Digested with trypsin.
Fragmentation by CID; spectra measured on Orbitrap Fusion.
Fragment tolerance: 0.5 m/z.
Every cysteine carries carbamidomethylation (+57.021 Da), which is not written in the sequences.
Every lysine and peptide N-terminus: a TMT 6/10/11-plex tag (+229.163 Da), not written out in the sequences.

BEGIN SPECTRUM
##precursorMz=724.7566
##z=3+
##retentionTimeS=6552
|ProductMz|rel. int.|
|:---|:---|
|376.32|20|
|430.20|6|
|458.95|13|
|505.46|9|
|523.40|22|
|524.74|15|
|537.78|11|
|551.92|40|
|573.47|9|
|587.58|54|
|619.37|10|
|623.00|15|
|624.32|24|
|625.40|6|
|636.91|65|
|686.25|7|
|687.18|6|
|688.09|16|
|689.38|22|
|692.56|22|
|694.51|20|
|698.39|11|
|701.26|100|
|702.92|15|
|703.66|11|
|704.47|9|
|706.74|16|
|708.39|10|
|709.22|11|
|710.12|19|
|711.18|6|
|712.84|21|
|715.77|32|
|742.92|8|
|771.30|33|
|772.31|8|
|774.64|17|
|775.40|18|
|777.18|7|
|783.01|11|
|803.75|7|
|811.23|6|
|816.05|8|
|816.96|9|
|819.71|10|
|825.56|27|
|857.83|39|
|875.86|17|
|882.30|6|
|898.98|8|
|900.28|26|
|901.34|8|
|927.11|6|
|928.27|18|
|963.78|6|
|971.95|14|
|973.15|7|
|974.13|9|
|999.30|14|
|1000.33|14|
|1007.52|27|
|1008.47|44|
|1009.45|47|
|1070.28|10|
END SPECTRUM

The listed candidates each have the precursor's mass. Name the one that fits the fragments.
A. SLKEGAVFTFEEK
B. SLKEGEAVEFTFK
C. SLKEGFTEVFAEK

Option: B; peptide: SLKEGEAVEFTFK. Ion types: b and y; matched: 8 for A, 18 for B and 7 for C.

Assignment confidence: 99%
What each peak is: 376.32: y1; 430.20: b2; 458.95: b4++; 523.40: y2; 551.92: b6++; 587.58: b7++; 624.32: y3; 625.40: y3 isotope; 636.91: b8++; 701.26: b9++; 771.30: y4; 772.31: y4 isotope; 825.56: b11++; 882.30: y5-H2O; 898.98: b12++; 900.28: y5; 901.34: y5 isotope